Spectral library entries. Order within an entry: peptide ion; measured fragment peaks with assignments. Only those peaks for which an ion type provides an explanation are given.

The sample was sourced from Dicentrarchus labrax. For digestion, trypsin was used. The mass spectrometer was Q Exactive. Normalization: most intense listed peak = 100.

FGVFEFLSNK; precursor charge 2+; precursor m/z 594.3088
84.0450;6 (E-H2O immonium)
84.0814;15 (K-NH3 immonium)
86.0970;71 (L/I immonium)
102.0554;6 (E immonium)
120.0810;100 (F immonium)
129.1024;25 (y1-H2O)
130.0863;8 (y1-NH3)
147.1127;10 (y1)
157.0971;9 (int GV)
177.1023;10 (a2)
201.1230;8 (int LS)
205.0971;36 (b2)
249.1232;7 (int FE-CO)
261.1568;13 (y2)
277.1180;15 (int FE)
304.1653;9 (b3)
348.1875;20 (y3)
424.1857;11 (int FEF)
442.7276;5 (y7++)
461.2713;4 (y4)
608.3389;15 (y5)
737.3807;9 (y6)
884.4471;16 (y7)
1040.5399;5 (y9)
Confidence: 0.99